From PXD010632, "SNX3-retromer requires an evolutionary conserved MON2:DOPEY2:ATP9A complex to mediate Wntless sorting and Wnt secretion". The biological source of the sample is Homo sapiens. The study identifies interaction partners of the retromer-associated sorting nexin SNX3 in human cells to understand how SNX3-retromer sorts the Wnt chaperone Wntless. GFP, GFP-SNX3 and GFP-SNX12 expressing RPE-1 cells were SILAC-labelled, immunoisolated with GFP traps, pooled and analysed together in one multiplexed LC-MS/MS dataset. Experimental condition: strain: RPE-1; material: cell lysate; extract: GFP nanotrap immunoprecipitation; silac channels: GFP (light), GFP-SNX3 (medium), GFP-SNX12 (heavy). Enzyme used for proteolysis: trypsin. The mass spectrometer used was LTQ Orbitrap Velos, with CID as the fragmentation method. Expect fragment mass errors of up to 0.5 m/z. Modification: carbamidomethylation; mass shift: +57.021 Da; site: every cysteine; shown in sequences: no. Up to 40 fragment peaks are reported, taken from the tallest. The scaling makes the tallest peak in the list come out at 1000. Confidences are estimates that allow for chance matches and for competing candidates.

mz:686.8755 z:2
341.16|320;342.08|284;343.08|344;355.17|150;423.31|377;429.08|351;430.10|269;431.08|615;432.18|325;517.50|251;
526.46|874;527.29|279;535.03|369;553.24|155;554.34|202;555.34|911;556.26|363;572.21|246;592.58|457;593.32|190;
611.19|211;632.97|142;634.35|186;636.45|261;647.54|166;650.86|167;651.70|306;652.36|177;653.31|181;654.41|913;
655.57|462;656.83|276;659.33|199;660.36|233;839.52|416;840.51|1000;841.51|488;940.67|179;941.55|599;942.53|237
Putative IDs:
1) TSDQTWVK[+4.0251]LER[+6.0201] 99%
PTMs: a SILAC label on K8 and a heavy SILAC label on R11 | Mass error: -2.0 ppm | Matched intensity: 41% | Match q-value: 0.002 | Organism: Homo sapiens | Stretches of unproven order: T1-S2, D3-Q4, L9-R11
Fragment annotation: {"y3 +LER[+6.0201]": 423.31, "y4 +K[+4.0251]": 555.34, "y5 +V": 654.41, "y6 +W": 840.51, "y7 +T": 941.55, "y9 2+ +DQ": 593.32, "y5-H2O or y10 2+": 636.45, "y4 iso1": 556.26, "y5 iso1": 655.57, "y6 iso1": 841.51, "y7 iso1": 942.53}